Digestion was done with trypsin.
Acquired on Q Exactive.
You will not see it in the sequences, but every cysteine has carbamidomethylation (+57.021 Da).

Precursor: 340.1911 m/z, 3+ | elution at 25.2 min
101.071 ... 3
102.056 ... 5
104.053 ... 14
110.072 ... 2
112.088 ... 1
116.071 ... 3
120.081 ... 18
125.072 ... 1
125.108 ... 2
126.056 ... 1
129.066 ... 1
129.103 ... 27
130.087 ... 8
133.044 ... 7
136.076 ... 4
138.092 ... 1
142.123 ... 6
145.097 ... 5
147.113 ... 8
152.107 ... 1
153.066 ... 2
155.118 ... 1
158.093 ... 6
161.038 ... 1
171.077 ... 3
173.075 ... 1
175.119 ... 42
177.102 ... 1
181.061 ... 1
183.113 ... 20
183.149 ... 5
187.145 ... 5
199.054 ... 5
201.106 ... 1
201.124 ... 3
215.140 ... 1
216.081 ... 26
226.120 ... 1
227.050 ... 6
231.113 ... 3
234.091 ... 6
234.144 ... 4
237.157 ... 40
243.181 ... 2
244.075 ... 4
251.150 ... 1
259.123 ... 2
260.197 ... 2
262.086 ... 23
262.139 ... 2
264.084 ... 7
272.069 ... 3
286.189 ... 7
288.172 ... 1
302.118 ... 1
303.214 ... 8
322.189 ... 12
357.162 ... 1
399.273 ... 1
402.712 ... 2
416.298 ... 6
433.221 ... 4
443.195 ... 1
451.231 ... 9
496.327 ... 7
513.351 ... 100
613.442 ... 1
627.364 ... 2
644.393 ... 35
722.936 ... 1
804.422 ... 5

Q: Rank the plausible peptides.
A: LTCMPIKR (prob. 0.99)

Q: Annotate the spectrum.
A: 104.053 imm M, 112.088 imm R-NH3, 133.044 imm C(cam), 158.093 y1-NH3, 175.119 y1, 187.145 a2, 215.140 b2, 234.091 internal-TC-CO, 244.075 internal-TC-H2O, 262.086 internal-TC, 286.189 y2-NH3, 303.214 y2, 357.162 b3-H2O, 399.273 y3-NH3, 402.712 y6^2+, 416.298 y3, 496.327 y4-NH3, 513.351 y4, 627.364 y5-NH3, 644.393 y5, 804.422 y6

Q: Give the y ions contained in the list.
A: y1, y2, y3, y4, y5 and y6.

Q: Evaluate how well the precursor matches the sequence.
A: A theoretical m/z of 340.1894 puts the error at +5.0 ppm.

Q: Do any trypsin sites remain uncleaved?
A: Uncut after K7; total 1.